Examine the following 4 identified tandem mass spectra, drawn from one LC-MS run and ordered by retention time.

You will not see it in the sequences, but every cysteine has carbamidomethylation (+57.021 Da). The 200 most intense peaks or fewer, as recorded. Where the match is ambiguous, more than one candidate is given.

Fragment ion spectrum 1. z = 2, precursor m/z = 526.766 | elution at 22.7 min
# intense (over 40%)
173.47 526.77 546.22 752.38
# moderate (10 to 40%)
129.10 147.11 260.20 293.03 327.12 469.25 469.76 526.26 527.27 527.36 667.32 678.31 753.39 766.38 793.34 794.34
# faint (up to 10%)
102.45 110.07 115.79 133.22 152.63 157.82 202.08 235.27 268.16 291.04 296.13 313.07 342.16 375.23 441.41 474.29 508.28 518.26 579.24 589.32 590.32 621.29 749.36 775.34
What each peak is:
y1 +K: 147.11
y2 +I: 260.20
y3 +D: 375.23
y4 +V: 474.29
y5 +D: 589.32
y6 +Y: 752.38
y8^2 +GK: 469.25
b5: 579.24
b6 +V: 678.31
b7 +D: 793.34
y1-18: 129.10
b7-18: 775.34
precursor-17^2: 518.26
precursor^2: 526.77
y8^2+i: 469.76
precursor^2+i: 527.27
y6+i: 753.39
b7+i: 794.34
Ranking:
- DGKYDVDIK, near certain

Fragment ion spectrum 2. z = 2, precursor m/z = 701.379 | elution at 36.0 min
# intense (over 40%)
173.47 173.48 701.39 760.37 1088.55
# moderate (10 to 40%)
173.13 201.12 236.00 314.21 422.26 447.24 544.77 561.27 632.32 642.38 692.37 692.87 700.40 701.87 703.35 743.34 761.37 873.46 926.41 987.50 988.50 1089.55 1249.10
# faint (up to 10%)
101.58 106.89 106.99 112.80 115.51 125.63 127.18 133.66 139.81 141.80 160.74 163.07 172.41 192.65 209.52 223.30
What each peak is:
y3 +HYK: 447.24
y4 +N: 561.27
y5 +A: 632.32
y6 +A: 703.35
y7 +G: 760.37
y8 +L: 873.46
y9 +N: 987.50
y10 +T: 1088.55
y10^2: 544.77
b2 +SL: 201.12
b3 +I: 314.21
b6 +TNL: 642.38
y7-17: 743.34
a2: 173.13
precursor-18^2: 692.37
precursor-18^2+i: 692.87
y7+i: 761.37
y9+i: 988.50
y10+i: 1089.55
Ranking:
- SLITNLGAANHYK, near certain

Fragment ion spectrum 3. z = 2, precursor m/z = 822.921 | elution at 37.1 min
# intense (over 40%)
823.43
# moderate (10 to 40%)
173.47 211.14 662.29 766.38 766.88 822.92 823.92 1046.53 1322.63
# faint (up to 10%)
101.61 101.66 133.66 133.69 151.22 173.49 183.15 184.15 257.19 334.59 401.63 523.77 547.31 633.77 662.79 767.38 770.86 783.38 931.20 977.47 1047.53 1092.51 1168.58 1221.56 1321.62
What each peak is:
y5: 547.31
y9: 977.47
y10 +D: 1092.51
y12 +TQ: 1321.62
y14^2 +PI: 766.38
b2 +IP: 211.14
b7: 783.38
a2: 183.15
precursor^2: 822.92
Ranking:
- IPITQDDTVDSLEAK, near certain

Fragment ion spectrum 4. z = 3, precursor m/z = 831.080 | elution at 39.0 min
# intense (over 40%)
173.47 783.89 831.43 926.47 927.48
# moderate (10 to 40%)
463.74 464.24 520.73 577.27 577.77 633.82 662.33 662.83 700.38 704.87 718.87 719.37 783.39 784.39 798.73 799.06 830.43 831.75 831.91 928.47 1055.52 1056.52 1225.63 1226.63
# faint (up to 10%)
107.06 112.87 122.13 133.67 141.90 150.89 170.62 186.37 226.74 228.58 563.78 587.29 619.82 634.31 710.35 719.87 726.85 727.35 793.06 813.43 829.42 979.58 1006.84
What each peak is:
y5: 587.29
y6 +L: 700.38
y7 +E: 829.42
y8 +P: 926.47
y8^2: 463.74
y9 +E: 1055.52
y11 +GL: 1225.63
b8^2: 520.73
b9^2 +L: 577.27
b10^2 +L: 633.82
b11^2 +G: 662.33
b12^2 +L: 718.87
b13^2 +E: 783.39
b12-17^2: 710.35
y8^2+i: 464.24
b9^2+i: 577.77
b11^2+i: 662.83
b12^2+i: 719.37
b12^2+2i: 719.87
b13^2+i: 783.89
y8+i: 927.48
y9+i: 1056.52
y11+i: 1226.63
Ranking:
- KEIEEHCNLLGLEPELTSHSR, very likely

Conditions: Sample species: Schizosaccharomyces japonicus. Experimental condition: material: vegetative cells; genotype: parental strain (untagged); treatment: no bait (parental control); extract: streptavidin enrichment of biotinylated proteins. The proteins had been digested by trypsin. Instrument = Orbitrap Fusion; fragmentation = HCD.